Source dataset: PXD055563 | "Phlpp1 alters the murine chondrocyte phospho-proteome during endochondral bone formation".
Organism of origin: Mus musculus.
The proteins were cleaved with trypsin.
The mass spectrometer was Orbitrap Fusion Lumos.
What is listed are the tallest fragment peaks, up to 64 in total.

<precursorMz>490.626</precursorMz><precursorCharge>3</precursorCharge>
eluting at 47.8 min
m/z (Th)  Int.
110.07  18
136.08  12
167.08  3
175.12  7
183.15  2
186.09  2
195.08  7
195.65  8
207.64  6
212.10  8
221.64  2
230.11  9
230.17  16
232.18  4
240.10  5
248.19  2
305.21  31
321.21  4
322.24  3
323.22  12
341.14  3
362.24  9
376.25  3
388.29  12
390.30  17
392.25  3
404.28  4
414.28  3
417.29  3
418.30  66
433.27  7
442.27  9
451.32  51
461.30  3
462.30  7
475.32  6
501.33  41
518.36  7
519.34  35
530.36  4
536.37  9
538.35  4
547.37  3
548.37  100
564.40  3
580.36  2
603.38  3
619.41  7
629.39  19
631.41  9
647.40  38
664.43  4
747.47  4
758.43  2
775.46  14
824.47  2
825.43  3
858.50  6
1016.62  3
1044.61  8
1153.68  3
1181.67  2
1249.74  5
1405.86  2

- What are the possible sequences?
  (+304.21)-ITQQM(+15.99)PK(+304.21) - 99%

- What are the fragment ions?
  y2 (548.37) | b1 (418.30) | y1 (451.32) | b2-H2O (501.33) | b3 (647.40) | b2 (519.34) | cleaved tag (305.21) | b3-H2O (629.39) | a1 (390.30) | b4 (775.46) | y3-CH4SO (631.41) | TQ internal (230.11) | TQ-H2O internal (212.10) | a3 (619.41) | b5-CH4SO (858.50) | a4 (747.47) | y2-H2O (530.36) | b4-NH3 (758.43)

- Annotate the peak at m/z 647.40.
  The peak at m/z 647.40 belongs to b3, i.e. the first 3 residues (ITQ), charge 1+.

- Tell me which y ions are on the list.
  y1 and y2.